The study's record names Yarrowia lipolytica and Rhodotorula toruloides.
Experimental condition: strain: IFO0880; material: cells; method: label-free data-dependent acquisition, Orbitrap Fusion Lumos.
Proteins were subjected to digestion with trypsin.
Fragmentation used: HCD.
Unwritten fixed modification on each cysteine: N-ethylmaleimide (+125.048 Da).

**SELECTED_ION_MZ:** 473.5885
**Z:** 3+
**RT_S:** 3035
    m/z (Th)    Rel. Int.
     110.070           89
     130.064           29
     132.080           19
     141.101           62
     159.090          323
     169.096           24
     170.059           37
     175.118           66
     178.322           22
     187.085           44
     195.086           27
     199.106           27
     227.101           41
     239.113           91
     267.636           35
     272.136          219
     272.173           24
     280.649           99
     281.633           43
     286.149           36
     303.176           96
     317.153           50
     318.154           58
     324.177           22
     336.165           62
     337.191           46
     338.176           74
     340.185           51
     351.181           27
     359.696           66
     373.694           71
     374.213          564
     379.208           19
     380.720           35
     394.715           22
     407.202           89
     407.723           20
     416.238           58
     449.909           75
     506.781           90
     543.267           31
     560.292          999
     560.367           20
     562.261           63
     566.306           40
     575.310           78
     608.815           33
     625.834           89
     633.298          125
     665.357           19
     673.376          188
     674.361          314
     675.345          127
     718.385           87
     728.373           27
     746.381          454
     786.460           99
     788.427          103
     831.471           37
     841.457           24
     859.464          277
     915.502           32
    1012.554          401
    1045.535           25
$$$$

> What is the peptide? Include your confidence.
APTHPELLWAQR (prob. 0.99)

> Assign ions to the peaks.
175.118 [y1] | 303.176 [y2] | 374.213 [y3] | 560.292 [y4] | 280.649 [y4++] | 673.376 [y5] | 337.191 [y5++] | 786.460 [y6] | 915.502 [y7] | 1012.554 [y8] | 506.781 [y8++] | 575.310 [y9++] | 625.834 [y10++] | 674.361 [y11++] | 449.909 [y11+++] | 169.096 [b2] | 407.202 [b4] | 633.298 [b6] | 317.153 [b6++] | 746.381 [b7] | 373.694 [b7++] | 859.464 [b8] | 1045.535 [b9] | 286.149 [y2-NH3] | 543.267 [y4-NH3] | 272.136 [y4-NH3++] | 566.306 [y9-H2O++] | 665.357 [y11-H2O++] | 728.373 [b7-H2O] | 841.457 [b8-H2O] | 141.101 [a2] | 379.208 [a4] | 718.385 [a7] | 831.471 [a8] | 199.106 [PT internal] | 227.101 [PE internal] | 239.113 [TH internal] | 318.154 [PTH-H2O internal] | 336.165 [PTH internal] | 340.185 [PEL internal] | 562.261 [PTHPE internal] | 675.345 [PTHPEL internal] | 110.070 [H immonium] | 159.090 [W immonium]